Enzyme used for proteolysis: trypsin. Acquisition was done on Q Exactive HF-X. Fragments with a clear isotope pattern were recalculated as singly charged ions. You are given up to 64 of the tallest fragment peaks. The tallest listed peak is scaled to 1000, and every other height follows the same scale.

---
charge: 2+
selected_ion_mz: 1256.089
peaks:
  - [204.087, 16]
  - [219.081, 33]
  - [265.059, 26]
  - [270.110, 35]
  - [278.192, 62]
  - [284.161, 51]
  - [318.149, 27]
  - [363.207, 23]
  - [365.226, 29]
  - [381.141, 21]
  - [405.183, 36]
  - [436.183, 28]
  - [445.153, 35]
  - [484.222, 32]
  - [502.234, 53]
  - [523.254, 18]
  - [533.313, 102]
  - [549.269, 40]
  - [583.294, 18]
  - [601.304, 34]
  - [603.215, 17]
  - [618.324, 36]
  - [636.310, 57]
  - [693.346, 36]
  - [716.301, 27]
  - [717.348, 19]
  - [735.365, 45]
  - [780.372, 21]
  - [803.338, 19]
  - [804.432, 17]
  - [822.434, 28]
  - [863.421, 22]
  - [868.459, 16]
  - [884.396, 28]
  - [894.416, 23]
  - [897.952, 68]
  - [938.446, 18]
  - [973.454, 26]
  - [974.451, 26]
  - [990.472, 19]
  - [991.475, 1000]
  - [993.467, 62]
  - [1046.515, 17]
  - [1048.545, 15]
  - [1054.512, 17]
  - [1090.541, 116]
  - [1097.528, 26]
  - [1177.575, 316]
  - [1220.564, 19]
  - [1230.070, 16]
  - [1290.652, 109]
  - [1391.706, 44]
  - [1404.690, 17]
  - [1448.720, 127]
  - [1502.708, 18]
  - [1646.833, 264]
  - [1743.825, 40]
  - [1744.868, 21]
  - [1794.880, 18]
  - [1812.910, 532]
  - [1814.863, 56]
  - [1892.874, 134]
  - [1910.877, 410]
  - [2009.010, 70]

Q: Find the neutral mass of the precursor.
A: M = (m/z − 1.00728) × 2 = 2510.163 Da.

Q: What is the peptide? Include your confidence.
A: {"SMVSPVPS[Phospho]PTGTISVPNSC[Carbamidomethyl]PASPR[Label:13C(6)]": "confident, 98%"}

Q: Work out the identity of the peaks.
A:
b2: 219.081
internal PS[Phospho]: 265.059
y2: 278.192
internal VSP: 284.161
b3: 318.149
y3: 365.226
b4: 405.183
b5-H2O: 484.222
b5: 502.234
y5: 533.313
b6-H2O: 583.294
b6: 601.304
y6: 693.346
y7: 780.372
y8: 894.416
y9-H2O: 973.454
y9-NH3: 974.451
y9: 991.475
y21-H3PO4++: 1048.545
y10: 1090.541
y21++: 1097.528
y11: 1177.575
y12: 1290.652
y13: 1391.706
y14: 1448.720
b15-H2O: 1502.708
y16: 1646.833
y18-H3PO4: 1812.910
y18-H2O: 1892.874
y18: 1910.877
y20-H3PO4: 2009.010

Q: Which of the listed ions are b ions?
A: b2, b3, b4, b5 and b6.

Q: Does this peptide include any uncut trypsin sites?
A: Missed sites: 0.